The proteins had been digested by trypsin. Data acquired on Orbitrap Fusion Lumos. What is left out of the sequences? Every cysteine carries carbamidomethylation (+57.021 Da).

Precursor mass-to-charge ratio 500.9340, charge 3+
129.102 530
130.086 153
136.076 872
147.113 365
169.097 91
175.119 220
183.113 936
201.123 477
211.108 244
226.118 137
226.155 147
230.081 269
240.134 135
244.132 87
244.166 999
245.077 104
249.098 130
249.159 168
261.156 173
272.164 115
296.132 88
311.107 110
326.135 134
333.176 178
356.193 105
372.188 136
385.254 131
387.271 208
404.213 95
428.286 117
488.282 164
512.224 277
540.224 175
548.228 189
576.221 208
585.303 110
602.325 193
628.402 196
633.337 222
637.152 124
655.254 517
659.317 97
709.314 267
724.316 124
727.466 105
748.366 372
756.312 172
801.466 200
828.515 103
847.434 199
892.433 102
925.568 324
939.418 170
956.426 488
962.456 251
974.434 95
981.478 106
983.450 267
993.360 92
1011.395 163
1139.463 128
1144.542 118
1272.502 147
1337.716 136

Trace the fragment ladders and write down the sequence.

The precursor at m/z 500.9340 with charge 3+ has a neutral mass of 1499.780 Da.

y series (read from the C-terminus; start 19.018, water plus a proton):
y1 147.113: +128.095 = K
y2 244.166: +97.053 = P
y4 428.286: +184.120 = a gap (could be A + L/I, in either order)
y6 628.402: +200.116 = a gap (could be L/I + S, or T + V, in either order)
y7 727.466: +99.064 = V
y8 828.515: +101.049 = T
y9 925.568: +97.053 = P
y? 1337.716: +412.148 = an unread stretch
Last y -> MH+ (whole peptide): 163.07 = Y

b series, read from the N-terminus, beginning at a proton (1.007):
b2 311.107: +310.100 = a gap (could be M(+15.99) + Y, in either order)
b4 576.221: +265.114 = a gap (could be H + Q, in either order)
b? 974.434: +398.213 = an unread stretch
b? 1144.542: +170.108 = a gap (could be A + V, or G + L/I, in either order)
End of the b ladder to MH+ - H2O: 338.23 = an unread stretch

Across the two ladders, b 311.107 to the complement of y 1337.716: 147.03 = M(+15.99)
Across the two ladders, b 974.434 to the complement of y 628.402: 101.04 = T
Across the two ladders, b 974.434 to the complement of y 428.286: 99.07 = V
Across the two ladders, b 1144.542 to the complement of y 428.286: 71.03 = A
Across the two ladders, b 1144.542 to the complement of y 244.166: 113.09 = L/I

So far the sequence reads YM(ox)(265.114 Da)PTVTVALPK, with masses in place of the unread parts. Each L may be isoleucine.

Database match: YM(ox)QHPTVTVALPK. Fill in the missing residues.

QH weighs 265.117, for the gap of 265.114.
The peptide's calculated mass is 1499.781 Da.

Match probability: 99%
Identified fragments: 147.113 (y1 +K), 244.166 (y2 +P), 428.286 (y4 +AL), 628.402 (y6 +TV), 727.466 (y7 +V), 828.515 (y8 +T), 925.568 (y9 +P), 1337.716 (y12 +M(ox)QH), 311.107 (b2 +YM(ox)), 576.221 (b4 +QH), 974.434 (b8), 1144.542 (b10 +VA), 129.102 (y1-H2O), 130.086 (y1-NH3), 226.155 (y2-H2O), 512.224 (b4-CH4SO), 655.254 (b5-H2O), 756.312 (b6-H2O), 956.426 (b8-H2O), 548.228 (a4), 136.076 (Imm-Y)